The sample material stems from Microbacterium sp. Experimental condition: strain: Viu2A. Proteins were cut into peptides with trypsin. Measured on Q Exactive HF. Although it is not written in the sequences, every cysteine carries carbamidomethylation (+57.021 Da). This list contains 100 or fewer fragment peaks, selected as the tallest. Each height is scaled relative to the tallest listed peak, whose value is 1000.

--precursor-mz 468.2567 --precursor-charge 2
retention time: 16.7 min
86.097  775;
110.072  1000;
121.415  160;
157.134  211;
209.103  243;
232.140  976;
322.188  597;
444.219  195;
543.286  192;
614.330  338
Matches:
1. ALHAVPDGR (99%)
PTMs: none
Share of listed intensity explained: 97%
Order taken from the database: A1-H3, P6-D7, G8-R9
Ion assignments: L/I immonium at 86.097, H immonium at 110.072, a2 at 157.134, int HA at 209.103, y2 at 232.140, b3 at 322.188, y4 at 444.219, y5 at 543.286, y6 at 614.330